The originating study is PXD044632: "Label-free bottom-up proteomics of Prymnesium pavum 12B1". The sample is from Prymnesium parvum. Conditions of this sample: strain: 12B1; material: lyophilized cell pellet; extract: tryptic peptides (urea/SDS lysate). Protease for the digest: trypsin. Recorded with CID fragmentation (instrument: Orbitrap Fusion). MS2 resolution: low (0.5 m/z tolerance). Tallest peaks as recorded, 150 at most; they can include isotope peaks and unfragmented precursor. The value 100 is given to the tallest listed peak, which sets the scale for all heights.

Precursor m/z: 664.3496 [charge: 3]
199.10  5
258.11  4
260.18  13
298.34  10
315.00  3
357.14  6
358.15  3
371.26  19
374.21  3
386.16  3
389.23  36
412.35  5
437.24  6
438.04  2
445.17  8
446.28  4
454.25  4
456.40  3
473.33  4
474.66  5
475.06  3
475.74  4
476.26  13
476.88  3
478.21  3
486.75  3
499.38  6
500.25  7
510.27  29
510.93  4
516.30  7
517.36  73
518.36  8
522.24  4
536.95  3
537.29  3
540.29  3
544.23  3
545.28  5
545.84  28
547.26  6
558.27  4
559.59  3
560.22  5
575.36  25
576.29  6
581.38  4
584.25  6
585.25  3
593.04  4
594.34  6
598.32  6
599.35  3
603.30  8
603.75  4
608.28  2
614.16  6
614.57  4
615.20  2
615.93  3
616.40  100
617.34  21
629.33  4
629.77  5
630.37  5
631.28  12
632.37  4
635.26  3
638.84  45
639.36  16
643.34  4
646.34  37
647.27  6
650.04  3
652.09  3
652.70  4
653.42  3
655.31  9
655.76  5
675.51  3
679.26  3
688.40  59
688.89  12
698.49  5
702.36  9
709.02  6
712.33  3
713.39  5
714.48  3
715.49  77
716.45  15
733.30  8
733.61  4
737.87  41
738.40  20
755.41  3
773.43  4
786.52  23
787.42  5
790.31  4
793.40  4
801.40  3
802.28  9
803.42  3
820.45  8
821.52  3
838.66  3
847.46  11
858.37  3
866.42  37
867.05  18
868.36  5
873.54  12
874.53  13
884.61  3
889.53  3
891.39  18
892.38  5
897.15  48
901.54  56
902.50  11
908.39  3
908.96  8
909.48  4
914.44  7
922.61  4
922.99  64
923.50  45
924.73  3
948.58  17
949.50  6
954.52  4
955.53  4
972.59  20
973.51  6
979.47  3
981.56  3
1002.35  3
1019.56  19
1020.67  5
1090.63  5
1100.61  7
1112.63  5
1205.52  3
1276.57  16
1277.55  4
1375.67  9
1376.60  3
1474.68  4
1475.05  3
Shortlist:
  VVVNYASSAGAADAVVQEIK: 0.99
Modifications: none; Calculated monoisotopic mass: 1990.0371 Da; Intensity explained: 67%; Source protein: 3-oxoacyl-[acyl-carrier-protein] reductase (AB1Y20_021028, A0AB34JHM0); Residues: 65-84; Protein's organism: Prymnesium parvum; Neutral mass: 1990.027 Da
Marked peaks: y(2) (260.18), y(3) (389.23), y(4) (517.36), y(5) (616.40), y(6) (715.49), y(7) (786.52), y(8) (901.54), y(9) (972.59), y(11) (1100.61), y(17)²⁺ (847.46), y(18)²⁺ (897.15), b(2) (199.10), b(3) (298.34), b(4) (412.35), b(5) (575.36), b(6) (646.34), b(8) (820.45), b(9) (891.39), b(10) (948.58), b(11) (1019.56), b(11)²⁺ (510.27), b(12) (1090.63), b(12)²⁺ (545.84), b(14) (1276.57), b(14)²⁺ (638.84), b(15) (1375.67), b(15)²⁺ (688.40), b(16)²⁺ (737.87), b(17)²⁺ (802.28), b(18)²⁺ (866.42), b(19)²⁺ (922.99), y(3)-H2O (371.26), y(6)-NH3 (698.49), y(9)-H2O (954.52), b(9)-H2O (873.54), b(9)-NH3 (874.53), y(4) isotope (518.36), b(5) isotope (576.29), y(5) isotope (617.34), b(6) isotope (647.27), y(7) isotope (787.42), b(8) isotope (821.52), b(9) isotope (892.38), y(8) isotope (902.50), b(10) isotope (949.50), y(9) isotope (973.51), b(11) isotope (1020.67), b(14) isotope (1277.55), b(15) isotope (1376.60)